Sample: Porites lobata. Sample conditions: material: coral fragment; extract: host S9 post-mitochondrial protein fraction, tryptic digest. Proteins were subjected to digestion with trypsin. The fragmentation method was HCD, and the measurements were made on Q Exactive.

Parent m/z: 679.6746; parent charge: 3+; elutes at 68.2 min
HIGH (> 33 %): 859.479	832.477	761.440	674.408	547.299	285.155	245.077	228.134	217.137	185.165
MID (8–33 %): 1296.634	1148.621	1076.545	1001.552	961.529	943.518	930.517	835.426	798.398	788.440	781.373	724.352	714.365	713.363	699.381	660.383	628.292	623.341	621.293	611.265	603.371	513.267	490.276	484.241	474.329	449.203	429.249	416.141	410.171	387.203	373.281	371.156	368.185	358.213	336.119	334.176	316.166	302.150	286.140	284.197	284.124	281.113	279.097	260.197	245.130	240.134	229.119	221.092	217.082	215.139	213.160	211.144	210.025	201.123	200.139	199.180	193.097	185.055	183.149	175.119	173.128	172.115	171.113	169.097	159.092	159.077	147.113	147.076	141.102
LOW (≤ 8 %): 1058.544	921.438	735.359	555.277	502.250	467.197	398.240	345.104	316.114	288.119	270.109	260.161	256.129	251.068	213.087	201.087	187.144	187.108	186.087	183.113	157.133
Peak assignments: 147.113: y1 +K, 260.197: y2 +L, 373.281: y3 +L, 187.144: y3^2, 474.329: y4 +T, 603.371: y5 +E, 674.408: y6 +A, 761.440: y7 +S, 832.477: y8 +A, 961.529: y9 +E, 1076.545: y10 +D, 1296.634: y12 +GY, 213.160: b2 +IV, 284.197: b3 +A, 398.240: b4 +N, 513.267: b5 +D, 628.292: b6 +D, 798.398: b8 +LG, 943.518: y9-H2O, 1058.544: y10-H2O, 611.265: b6-NH3, 724.352: b7-NH3, 781.373: b8-NH3, 185.165: a2, 270.109: int(EAS-H2O), 285.155: int(VAN), 286.140: int(DLG), 288.119: int(EAS), 316.114: int(DEA), 334.176: int(LGY), 336.119: int(GYD), 345.104: int(NDD), 416.141: int(ANDD), 449.203: int(DLGY)
Assignment: IVANDDLGYDEASAETLLK
Assignment confidence: 99%
Calculated monoisotopic mass: 2035.9950 Da | Explained intensity: 41% | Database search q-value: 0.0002 | Protein: Calponin-homology (CH) domain-containing protein (PLOB_00033707, A0ABN8P0T3) | Position in protein: 801-819 | Taxon: Porites lobata | Observed mass: 2036.002 Da